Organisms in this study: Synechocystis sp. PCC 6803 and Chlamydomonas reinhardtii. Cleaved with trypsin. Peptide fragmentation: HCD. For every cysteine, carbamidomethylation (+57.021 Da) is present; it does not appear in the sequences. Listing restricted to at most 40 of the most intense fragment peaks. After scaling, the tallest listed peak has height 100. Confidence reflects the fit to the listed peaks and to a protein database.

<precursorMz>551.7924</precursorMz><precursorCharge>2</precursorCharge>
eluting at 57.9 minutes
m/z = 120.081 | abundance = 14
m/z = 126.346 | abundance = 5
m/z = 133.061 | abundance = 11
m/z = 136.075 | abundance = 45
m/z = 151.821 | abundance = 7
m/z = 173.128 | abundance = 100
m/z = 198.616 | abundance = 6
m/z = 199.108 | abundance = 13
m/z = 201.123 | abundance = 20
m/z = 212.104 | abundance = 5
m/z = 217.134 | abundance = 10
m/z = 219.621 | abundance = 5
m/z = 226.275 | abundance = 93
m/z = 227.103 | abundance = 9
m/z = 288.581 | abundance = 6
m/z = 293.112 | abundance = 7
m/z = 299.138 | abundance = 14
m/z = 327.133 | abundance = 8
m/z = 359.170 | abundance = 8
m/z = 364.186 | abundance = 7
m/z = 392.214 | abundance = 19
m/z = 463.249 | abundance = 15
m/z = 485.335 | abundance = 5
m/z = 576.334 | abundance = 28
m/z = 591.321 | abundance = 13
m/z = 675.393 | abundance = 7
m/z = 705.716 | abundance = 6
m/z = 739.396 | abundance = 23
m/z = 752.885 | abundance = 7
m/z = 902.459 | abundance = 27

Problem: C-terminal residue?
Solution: It is lysine (K).

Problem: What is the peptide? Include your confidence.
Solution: SIYYLAGTSK
ID confidence: secure, 99%

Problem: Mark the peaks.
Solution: imm. Y (136.075); a2+ (173.128); b2+ (201.123); internal YY-CO (299.138); internal YY (327.133); b3+ (364.186); y4+ (392.214); y5+ (463.249); y6+ (576.334); y7+ (739.396); y8+ (902.459)

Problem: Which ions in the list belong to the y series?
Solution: y4, y5, y6, y7 and y8.

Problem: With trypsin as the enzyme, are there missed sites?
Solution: The peptide contains none.